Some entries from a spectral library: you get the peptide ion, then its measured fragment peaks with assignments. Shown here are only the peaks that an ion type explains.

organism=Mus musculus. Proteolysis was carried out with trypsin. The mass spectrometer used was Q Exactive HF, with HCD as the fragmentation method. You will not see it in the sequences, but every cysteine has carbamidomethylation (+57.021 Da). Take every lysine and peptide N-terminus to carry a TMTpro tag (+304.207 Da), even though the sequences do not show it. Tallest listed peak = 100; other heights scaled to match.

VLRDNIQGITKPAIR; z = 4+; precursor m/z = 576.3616
158.093(14) y1-NH3
169.097(19) internal-PA
175.119(100) y1
271.177(10) y2-NH3
305.215(27) tag ion
394.751(21) b4 2+
404.283(36) b1
439.267(26) y4-NH3
451.773(13) b5 2+
456.294(58) y4
517.368(20) b2
580.378(22) y8 2+
600.856(29) b8 2+
616.385(16) b11 3+
644.408(14) y9 2+
656.442(11) b3-NH3
771.468(13) b4-NH3
885.513(27) b5-NH3
Certainty: 99%